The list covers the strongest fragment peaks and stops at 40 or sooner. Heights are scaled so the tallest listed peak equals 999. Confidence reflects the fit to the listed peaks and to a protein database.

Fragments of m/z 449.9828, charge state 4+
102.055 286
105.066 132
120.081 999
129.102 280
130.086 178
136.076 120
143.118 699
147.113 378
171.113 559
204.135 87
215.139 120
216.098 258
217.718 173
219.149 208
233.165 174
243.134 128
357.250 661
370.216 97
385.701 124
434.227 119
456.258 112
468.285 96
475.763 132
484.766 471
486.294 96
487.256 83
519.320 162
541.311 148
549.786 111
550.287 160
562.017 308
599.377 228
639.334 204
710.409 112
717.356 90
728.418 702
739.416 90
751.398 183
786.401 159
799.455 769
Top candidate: SQLEEELGTAHRELGK (0.90)
Mods: none | Formula: C75H125N23O28 | Calculated mass: 1795.9064 Da | Backbone bonds with an ion: 7 of 15 | Source protein: Liprin-alpha-3 (Ppfia3, P60469) | Location: 264-279 | Protein's organism: Mus musculus
Interpreted peaks: imm(E) 102.055, y1-18 129.102, y1-17 130.086, y1 147.113, y2 204.135, b2 216.098, y6^2+ 370.216, y8^2+ 456.258, y9-18^2+ 475.763, y9^2+ 484.766, y10^2+ 541.311, y6 739.416

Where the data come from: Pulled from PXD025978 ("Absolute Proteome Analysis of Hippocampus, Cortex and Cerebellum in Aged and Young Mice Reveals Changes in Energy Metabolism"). The sample derives from Mus musculus. Sample details: strain: C57BL/10J; extract: SDS lysate, MED FASP LysC and trypsin digest. Protease: trypsin. The instrument in this experiment was Q Exactive HF; ions were fragmented by HCD.